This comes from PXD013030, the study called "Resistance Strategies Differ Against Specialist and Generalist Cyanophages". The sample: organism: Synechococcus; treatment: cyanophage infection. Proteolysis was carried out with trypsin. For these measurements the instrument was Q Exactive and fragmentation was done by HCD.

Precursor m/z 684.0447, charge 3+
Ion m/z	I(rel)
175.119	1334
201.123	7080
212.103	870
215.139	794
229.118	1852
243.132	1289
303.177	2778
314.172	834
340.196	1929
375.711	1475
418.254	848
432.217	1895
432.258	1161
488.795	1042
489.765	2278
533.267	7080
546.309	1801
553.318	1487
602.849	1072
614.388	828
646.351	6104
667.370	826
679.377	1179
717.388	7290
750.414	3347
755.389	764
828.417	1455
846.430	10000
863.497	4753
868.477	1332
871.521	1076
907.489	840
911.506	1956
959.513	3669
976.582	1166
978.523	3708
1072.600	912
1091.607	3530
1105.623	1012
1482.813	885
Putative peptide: DIPNKPIEALIEALTEQR
How sure: 99%
Mods: none
Theoretical neutral mass: 2049.1106 Da
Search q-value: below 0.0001
Observed mass: 2049.112 Da
Order not shown by the fragments: D1-I2, P3-K5, P6-E8
Peak labels:
175.12	y1+
201.12	a2+
212.10	int(PN)
215.14	int(LT)
229.12	b2+
243.13	int(IE)
303.18	y2+
314.17	int(IEA)
340.20	int(PNK)
432.22	y3+
489.77	b9++
533.27	y4+
546.31	b10++
602.85	b11++
646.35	y5+
667.37	b12++
679.38	int(PNKPIE)
717.39	y6+
828.42	y7-H2O+
846.43	y7+
907.49	b8+
911.51	y16++
959.51	y8+
978.52	b9+
1072.60	y9+
1091.61	b10+
1482.81	y13+